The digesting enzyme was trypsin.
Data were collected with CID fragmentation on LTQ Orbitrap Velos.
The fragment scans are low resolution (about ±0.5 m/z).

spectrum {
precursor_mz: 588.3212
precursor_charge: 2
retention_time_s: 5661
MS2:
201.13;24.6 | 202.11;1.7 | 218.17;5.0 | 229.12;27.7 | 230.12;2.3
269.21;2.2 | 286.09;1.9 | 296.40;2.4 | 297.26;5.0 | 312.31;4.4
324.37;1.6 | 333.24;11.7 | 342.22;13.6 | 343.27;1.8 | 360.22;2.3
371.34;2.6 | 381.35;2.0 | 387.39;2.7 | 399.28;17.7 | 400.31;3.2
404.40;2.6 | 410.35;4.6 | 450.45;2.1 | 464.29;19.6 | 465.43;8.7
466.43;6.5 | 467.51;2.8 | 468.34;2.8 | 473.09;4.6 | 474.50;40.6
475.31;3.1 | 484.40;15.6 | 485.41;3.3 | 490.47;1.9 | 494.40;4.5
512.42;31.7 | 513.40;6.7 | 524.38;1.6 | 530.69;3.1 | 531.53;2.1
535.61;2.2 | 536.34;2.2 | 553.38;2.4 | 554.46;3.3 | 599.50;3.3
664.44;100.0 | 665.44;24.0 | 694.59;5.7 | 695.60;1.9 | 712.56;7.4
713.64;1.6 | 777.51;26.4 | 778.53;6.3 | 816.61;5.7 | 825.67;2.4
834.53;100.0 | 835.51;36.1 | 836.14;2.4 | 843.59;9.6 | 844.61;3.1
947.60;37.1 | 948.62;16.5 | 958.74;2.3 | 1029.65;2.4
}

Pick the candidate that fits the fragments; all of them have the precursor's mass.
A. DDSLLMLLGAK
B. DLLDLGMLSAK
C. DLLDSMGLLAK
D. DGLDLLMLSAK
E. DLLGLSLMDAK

Candidate E, DLLGLSLMDAK.

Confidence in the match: secure, 99%
Fragment matches: {"y2": 218.17, "y3": 333.24, "y4": 464.29, "y6": 664.44, "y7": 777.51, "y8": 834.53, "y9": 947.60, "y9(2+)": 474.50, "b2": 229.12, "b3": 342.22, "b4": 399.28, "b5": 512.42, "b6": 599.50, "b7": 712.56, "b8": 843.59, "b10": 1029.65, "b4-H2O": 381.35, "b5-H2O": 494.40, "b7-H2O": 694.59, "a4": 371.34, "a5": 484.40, "a2 or y2-NH3": 201.13, "b4 M+1": 400.31, "b5 M+1": 513.40, "y6 M+1": 665.44, "b7-H2O M+1": 695.60, "b7 M+1": 713.64, "y7 M+1": 778.53, "y8 M+1": 835.51, "b8 M+1": 844.61, "y9 M+1": 948.62}